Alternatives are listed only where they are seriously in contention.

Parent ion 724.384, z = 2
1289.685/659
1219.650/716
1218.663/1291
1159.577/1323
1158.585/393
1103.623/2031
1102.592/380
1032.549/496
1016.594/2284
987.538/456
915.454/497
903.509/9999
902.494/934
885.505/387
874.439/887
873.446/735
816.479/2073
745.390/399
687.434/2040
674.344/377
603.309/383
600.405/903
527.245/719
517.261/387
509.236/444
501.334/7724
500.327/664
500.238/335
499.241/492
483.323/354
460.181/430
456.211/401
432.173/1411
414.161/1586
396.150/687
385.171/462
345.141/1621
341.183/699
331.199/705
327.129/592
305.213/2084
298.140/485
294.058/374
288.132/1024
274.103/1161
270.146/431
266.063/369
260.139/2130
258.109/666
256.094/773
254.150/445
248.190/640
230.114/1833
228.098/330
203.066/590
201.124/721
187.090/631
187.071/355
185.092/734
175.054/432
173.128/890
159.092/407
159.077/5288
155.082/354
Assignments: 155.08 [int(GP)], 159.08 [b2], 173.13 [int(SI-CO)], 187.07 [int(AD)], 201.12 [int(SI)], 203.07 [int(DS)], 230.11 [b3], 248.19 [y2], 254.15 [int(PVG)], 256.09 [int(ADS-H2O)], 258.11 [int(AAD)], 274.10 [int(ADS)], 305.21 [y3], 327.13 [b4-H2O], 345.14 [b4], 414.16 [b5-H2O], 432.17 [b5], 501.33 [y5], 527.25 [b6-H2O], 600.41 [y6], 687.43 [y7], 816.48 [y8], 885.51 [y9-H2O], 903.51 [y9], 1016.59 [y10], 1103.62 [y11], 1218.66 [y12], 1289.69 [y13]
Best hit: SAADSISESVPVGPK[+4.0251] (confidence 99%)
Modified residues: a SILAC label on K15 | Explained intensity: 71% | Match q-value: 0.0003 | Protein: Ubiquitin carboxyl-terminal hydrolase 5 (USP5, P45974) | Organism: Homo sapiens | Neutral mass: 1446.753 Da

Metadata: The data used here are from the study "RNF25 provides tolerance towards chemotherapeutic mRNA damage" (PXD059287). Sample: Homo sapiens. Sample conditions: strain: HAP1; material: cells; dose: 5 µM; time: 4 hours; extract: diGly (ubiquitin remnant) peptide enrichment. Enzyme used for proteolysis: trypsin. The peptide ions were fragmented by HCD; the mass spectrometer was Q Exactive Plus.